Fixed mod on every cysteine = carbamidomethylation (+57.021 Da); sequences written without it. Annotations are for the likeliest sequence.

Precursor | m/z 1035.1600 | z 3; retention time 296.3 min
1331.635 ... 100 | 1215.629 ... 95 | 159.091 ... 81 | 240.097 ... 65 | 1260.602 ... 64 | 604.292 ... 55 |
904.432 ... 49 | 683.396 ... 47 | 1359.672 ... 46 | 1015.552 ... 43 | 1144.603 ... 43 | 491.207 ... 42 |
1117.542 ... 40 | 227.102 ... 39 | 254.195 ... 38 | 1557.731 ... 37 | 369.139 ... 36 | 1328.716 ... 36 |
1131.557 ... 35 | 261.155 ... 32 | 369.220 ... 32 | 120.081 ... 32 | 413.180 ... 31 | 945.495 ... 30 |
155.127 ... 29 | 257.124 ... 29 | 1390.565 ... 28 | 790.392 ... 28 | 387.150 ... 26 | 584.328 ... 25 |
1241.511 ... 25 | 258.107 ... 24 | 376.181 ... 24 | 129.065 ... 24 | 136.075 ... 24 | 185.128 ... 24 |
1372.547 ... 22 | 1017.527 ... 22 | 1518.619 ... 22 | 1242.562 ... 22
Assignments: {"1331.635": "b11", "159.091": "Imm-W", "1260.602": "y11", "604.292": "y5", "904.432": "y8", "683.396": "b5", "1359.672": "y12", "491.207": "y4", "1117.542": "b9", "227.102": "int(PE)", "1557.731": "b13", "1131.557": "y10", "261.155": "y2", "120.081": "Imm-F", "413.180": "int(PEW)", "945.495": "b7", "790.392": "y7", "387.150": "int(DGDV)", "584.328": "b4", "376.181": "y3", "1017.527": "y9"}
Proposed peptide: RQWIVFDGDVDPEWVENLNSVLDDNK isolated at M+1
Assignment confidence: 0.90
Other contenders: none
Theoretical neutral mass: 3101.4730 Da | Matched intensity: 57% | Bond coverage: 16 of 25 | Protein: Cytoplasmic dynein 1 heavy chain 1 (DYNC1H1, Q14204) | Residues: 2298-2323 | Protein's organism: Homo sapiens | Measured neutral mass: 3102.458 Da (M+1 peak) | Order not fixed by the main ion series: R1-I4, F6-D7, G8-D9, V10-D11, P12-E13, S20-V21, N25-K26

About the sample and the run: This sample is of Homo sapiens origin. The study compares protein turnover and steady-state protein levels between the diploid RPE-1 cell line and a trisomic derivative. Fully SILAC-labelled cells were pulsed with azidohomoalanine (AHA) and chased for several time points, and steady-state levels were compared by standard SILAC mixing of the two cell lines. The sample: material: cells. Digestion was done with trypsin. Peptide fragmentation: HCD.